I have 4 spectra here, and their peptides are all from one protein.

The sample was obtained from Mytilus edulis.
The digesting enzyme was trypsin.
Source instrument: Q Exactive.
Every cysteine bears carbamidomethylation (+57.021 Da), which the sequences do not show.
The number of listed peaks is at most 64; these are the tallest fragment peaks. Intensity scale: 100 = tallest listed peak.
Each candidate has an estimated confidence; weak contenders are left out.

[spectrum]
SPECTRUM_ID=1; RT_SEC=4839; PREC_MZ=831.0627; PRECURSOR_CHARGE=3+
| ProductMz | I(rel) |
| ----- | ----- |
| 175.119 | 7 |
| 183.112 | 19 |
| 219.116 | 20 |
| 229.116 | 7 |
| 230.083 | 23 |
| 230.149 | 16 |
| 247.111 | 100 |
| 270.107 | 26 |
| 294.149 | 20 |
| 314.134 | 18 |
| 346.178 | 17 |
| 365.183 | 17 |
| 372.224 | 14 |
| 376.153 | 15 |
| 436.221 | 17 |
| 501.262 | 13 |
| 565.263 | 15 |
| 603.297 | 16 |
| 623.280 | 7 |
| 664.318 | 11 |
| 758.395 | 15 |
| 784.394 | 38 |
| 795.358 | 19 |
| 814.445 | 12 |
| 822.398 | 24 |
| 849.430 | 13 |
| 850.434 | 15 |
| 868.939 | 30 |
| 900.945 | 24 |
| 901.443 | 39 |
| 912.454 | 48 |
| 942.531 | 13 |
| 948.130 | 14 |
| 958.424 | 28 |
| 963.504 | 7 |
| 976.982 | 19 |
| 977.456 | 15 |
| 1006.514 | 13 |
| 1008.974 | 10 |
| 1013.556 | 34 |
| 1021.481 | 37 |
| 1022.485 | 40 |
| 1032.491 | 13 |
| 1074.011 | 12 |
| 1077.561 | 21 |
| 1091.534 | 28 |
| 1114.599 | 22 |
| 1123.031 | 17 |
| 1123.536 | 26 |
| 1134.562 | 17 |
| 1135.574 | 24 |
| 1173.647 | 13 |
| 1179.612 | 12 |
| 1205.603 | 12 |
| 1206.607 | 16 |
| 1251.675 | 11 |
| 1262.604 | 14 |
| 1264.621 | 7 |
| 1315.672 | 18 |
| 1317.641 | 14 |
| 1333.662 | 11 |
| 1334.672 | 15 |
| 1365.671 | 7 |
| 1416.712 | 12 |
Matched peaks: b2 (247.111); y18++ isotope (901.443); y11-CH4SO (1013.556); y18-CH4SO++ (868.939); y22++ isotope (1123.536); y8 (822.398); y18++ (900.945); y12-CH4SO (1114.599); y11 (1077.561); y2 (294.149); a2 (219.116); b2-CH4SO (183.112); y20-CH4SO++ (976.982); y13 (1315.672); SEP internal (314.134); y4 (436.221); y3 (365.183); y22++ (1123.031); b3 (346.178); y2-CH4SO (230.149); M(+15.99)VE internal (376.153); y5 (565.263); y4-CH4SO (372.224); y10 (1006.514); y5-CH4SO (501.262); y14 (1416.712); y20++ (1008.974); PTDATH internal (623.280)
Possible sequences:
1) VM(+15.99)VESEPTDATHTAALSAVEAAM(+15.99)K: 0.99

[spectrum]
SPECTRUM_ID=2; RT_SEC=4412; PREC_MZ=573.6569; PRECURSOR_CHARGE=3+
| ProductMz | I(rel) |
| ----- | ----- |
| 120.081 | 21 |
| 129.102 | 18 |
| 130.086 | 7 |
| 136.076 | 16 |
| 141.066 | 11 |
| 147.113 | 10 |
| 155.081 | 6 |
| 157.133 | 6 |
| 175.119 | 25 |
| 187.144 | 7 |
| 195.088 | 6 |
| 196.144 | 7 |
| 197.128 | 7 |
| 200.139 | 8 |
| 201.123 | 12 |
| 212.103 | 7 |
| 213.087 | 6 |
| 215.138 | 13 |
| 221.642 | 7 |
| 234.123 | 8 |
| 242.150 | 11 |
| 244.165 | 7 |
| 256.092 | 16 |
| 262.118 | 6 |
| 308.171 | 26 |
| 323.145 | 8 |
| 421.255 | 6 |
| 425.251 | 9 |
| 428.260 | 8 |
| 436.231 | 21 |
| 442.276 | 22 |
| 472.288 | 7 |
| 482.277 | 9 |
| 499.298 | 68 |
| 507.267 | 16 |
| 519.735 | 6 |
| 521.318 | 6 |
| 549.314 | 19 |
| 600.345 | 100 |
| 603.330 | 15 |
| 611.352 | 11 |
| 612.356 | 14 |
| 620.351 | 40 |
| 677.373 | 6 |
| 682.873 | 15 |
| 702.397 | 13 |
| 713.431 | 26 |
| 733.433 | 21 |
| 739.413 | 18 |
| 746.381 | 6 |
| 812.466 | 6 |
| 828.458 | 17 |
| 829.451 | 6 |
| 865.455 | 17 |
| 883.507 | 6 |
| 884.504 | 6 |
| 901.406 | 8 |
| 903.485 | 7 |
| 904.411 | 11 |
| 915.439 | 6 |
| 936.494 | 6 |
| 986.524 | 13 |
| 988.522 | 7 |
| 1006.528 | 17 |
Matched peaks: y6 (600.345); y5 (499.298); b6 (620.351); b3 (308.171); y7 (713.431); y1 (175.119); y4 (442.276); b7 (733.433); b4 (436.231); b5 (549.314); y8 (828.458); b10 (1006.528); b6-NH3 (603.330); y10 (986.524); IT internal (215.138); QI internal (242.150); y4-NH3 (425.251); GHQ internal (323.145); b10-H2O (988.522); GPG internal (212.103); IT-H2O internal (197.128); y4++ (221.642); IT-CO internal (187.144); a5 (521.318); GP internal (155.081); GH internal (195.088)
Possible sequences:
1) IGHQIAIGTDITGPGIR: 0.99

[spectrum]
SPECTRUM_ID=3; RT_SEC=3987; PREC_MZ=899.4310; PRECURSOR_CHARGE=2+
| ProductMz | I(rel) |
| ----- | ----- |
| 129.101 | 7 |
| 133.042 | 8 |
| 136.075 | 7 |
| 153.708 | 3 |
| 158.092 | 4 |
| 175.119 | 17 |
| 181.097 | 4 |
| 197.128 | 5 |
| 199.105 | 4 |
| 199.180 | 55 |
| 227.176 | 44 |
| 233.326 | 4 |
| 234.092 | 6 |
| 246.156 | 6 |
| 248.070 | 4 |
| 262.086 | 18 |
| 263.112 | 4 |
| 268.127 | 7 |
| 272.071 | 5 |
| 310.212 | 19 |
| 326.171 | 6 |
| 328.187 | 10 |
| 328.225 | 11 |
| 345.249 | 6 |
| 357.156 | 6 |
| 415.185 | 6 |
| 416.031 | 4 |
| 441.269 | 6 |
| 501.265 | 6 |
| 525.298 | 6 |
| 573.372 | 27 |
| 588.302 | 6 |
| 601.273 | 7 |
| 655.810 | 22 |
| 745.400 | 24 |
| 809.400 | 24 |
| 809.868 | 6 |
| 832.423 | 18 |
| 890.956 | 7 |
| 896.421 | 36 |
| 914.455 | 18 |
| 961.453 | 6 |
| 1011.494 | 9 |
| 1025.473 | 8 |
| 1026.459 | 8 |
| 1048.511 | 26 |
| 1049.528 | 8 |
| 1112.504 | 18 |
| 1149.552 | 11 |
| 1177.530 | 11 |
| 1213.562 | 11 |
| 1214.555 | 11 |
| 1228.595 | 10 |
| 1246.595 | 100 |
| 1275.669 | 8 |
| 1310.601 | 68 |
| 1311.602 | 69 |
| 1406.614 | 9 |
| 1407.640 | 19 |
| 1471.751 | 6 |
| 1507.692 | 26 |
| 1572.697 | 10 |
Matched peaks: y11 isotope (1311.602); y11 (1310.601); a2 (199.180); b2 (227.176); y7 (896.421); y9-CH4SO (1048.511); y13-CH4SO (1507.692); y6 (809.400); y6-CH4SO (745.400); y11++ (655.810); b3-H2O (310.212); y9 (1112.504); y1 (175.119); b3 (328.225); b11 (1214.555); y10 (1213.562); y10-CH4SO (1149.552); imm(C(cam)) (133.042); y8 (1025.473); imm(Y) (136.075); PTSE internal (415.185); y1-NH3 (158.092)
Possible sequences:
1) IITCPTSESPQM(+15.99)YVR: 0.99

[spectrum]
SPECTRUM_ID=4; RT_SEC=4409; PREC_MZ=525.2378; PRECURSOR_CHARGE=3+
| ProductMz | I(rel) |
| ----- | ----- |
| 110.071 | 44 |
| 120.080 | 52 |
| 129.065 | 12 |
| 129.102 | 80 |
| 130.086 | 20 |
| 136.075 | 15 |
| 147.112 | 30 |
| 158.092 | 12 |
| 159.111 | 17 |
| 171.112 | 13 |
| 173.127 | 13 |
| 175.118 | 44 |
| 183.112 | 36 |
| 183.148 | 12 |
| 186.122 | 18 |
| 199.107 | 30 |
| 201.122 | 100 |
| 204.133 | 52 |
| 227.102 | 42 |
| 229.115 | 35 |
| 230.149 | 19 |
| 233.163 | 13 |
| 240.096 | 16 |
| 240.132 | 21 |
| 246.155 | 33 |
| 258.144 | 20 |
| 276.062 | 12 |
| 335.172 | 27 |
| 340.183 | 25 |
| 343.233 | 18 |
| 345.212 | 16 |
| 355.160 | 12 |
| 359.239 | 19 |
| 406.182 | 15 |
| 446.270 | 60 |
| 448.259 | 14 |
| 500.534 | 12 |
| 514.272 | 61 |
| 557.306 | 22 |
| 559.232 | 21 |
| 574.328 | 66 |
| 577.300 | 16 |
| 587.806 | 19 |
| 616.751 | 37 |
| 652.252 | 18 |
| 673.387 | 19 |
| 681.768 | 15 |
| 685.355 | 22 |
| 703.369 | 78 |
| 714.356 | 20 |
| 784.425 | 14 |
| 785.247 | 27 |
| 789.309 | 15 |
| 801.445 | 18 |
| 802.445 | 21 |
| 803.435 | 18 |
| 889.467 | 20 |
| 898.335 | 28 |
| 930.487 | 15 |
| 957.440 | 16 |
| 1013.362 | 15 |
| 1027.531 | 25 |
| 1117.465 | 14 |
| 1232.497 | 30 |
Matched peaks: a2 (201.122); y1-H2O (129.102); y2 (204.133); imm(H) (110.071); y10++ (616.751); b2 (229.115); y1 (147.112); y10 (1232.497); y3 (335.172); y9++ (559.232); y6 (714.356); y1-NH3 (130.086); y2-H2O (186.122); y8 (957.440); y5 (577.300); y4 (448.259); y9 (1117.465)
Possible sequences:
1) LDIDCDQHELMGK: 0.99
Another precursor seems to contribute: TKLPELSVEQSIAR (3+), giving y1 (175.118); b2 (230.149); y2 (246.155); b3 (343.233); y3 (359.239); y4 (446.270); y5 (574.328); y6 (703.369); y8 (889.467)

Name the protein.
Pyruvate kinase (MEDL_68275, A0A8S3VRA1).

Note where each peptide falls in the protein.
LDIDCDQHELMGK (23-35), IGHQIAIGTDITGPGIR (87-103), VMVESEPTDATHTAALSAVEAAMK (385-408), IITCPTSESPQMYVR (513-527).

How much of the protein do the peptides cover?
13% of the protein: 69 of 548 residues.